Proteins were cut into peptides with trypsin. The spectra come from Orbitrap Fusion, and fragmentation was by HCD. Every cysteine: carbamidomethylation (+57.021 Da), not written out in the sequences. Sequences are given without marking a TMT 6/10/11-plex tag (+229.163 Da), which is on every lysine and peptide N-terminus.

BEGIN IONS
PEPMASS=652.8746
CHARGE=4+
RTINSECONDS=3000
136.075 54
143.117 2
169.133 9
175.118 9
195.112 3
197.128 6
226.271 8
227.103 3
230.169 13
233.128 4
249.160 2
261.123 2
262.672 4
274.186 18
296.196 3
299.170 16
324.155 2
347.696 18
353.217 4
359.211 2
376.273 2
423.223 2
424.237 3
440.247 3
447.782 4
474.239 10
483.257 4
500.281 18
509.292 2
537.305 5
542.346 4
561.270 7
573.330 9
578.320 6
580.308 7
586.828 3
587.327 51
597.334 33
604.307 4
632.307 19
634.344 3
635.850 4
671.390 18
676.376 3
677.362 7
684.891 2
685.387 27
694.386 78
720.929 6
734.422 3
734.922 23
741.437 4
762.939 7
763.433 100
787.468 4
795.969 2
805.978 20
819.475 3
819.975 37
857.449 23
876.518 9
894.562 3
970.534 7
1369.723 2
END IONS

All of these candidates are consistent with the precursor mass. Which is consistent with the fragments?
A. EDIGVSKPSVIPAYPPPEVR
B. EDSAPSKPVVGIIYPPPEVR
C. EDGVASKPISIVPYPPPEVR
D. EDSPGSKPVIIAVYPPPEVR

B
How many b and y ions does each candidate match? 12 for A, 20 for B, 12 for C and 13 for D.

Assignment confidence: 99%
Fragment matches: 136.075 Imm-Y, 169.133 int(PV-CO), 175.118 y1, 195.112 int(PP), 197.128 int(PV), 227.103 int(PE), 230.169 whole tag, 233.128 int(YP-CO), 261.123 int(YP), 274.186 y2, 296.196 int(PVV), 299.170 y5++, 324.155 int(PPE), 347.696 y6++, 353.217 int(PVVG), 359.211 b1, 423.223 int(PPEV), 474.239 b2, 483.257 y4-NH3, 500.281 y4, 542.346 int(PSK), 561.270 b3, 578.320 b7-H2O++, 580.308 y5-NH3, 587.327 b7++, 597.334 y5, 632.307 b4, 635.850 b8++, 676.376 y6-H2O, 677.362 y6-NH3, 685.387 b9++, 694.386 y6, 734.922 b10++, 763.433 b11++, 819.975 b12++, 857.449 y7, 876.518 b13++, 970.534 y8